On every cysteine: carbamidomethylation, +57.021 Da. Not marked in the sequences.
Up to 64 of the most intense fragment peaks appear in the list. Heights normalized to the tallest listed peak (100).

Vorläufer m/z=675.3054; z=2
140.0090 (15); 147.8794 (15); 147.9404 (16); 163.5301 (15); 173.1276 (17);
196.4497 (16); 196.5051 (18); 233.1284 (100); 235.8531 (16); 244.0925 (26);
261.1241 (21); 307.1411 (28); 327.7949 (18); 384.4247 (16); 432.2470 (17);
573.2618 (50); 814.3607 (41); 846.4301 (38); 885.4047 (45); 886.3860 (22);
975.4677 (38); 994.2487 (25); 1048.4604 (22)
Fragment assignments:
  307.1411 y2
  573.2618 y9²⁺
  814.3607 y6
  885.4047 y7
  1048.4604 y8
Hits:
1) GFPYATCFVCK: 99%
PTMs: only the fixed ones; Molecular formula: C62H88N14O16S2; Calculated mass: 1348.5944 Da; Mass error: +1.4 ppm; Backbone bonds with an ion: 5 of 10; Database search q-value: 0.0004; Species: Caenorhabditis elegans; Measured neutral mass: 1348.596 Da; Residues whose order the peaks leave open: G1-F2, T6-V9, C10-K11

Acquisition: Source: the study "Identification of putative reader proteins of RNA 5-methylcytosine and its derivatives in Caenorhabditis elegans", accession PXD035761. Sample source (organism): Caenorhabditis elegans. Conditions of this sample: material: whole worm lysate, RNA bait pulldown; time: gravid adult; medium: NGM plates with E. coli HB101. The digestion used trypsin. Instrument used: Q Exactive. The peak lists were processed by MaxQuant, which moves fragments of known charge to their 1+ m/z.